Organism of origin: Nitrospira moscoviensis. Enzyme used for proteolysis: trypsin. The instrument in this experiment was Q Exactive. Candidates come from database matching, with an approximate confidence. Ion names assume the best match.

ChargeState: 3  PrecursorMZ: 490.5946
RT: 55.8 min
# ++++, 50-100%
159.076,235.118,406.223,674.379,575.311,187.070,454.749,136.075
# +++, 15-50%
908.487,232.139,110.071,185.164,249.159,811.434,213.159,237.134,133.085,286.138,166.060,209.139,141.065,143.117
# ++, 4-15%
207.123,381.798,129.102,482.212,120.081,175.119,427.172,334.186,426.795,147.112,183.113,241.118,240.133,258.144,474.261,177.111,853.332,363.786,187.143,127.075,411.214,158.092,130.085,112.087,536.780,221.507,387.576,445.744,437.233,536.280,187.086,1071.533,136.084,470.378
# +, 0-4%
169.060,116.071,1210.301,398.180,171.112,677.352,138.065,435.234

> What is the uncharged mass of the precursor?
The value is 1468.762 Da, the product of (m/z − 1.00728) and 3.

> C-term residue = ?
Arginine [R].

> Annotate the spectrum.
159.076 a2
235.118 internal-PH
406.223 y7^2+
674.379 y6
575.311 y5
187.070 b2
454.749 y8^2+
136.075 imm Y
908.487 y8
232.139 y2
110.071 imm H
185.164 internal-VL-CO
811.434 y7
213.159 internal-VL
237.134 internal-HV
286.138 b3
209.139 internal-HV-CO
143.117 internal-AV-CO
207.123 internal-PH-CO
175.119 y1
334.186 internal-PHV
258.144 a3
474.261 y4
158.092 y1-NH3
112.087 imm R-NH3
536.780 y9^2+ M+1
445.744 y8-H2O^2+
536.280 y9^2+
169.060 b2-H2O
398.180 internal-YPH
171.112 internal-AV
435.234 internal-PHVT

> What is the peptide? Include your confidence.
DAVLYPHVTLEGR - 99%

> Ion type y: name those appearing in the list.
y1, y2, y4, y5, y6, y7, y8 and y9.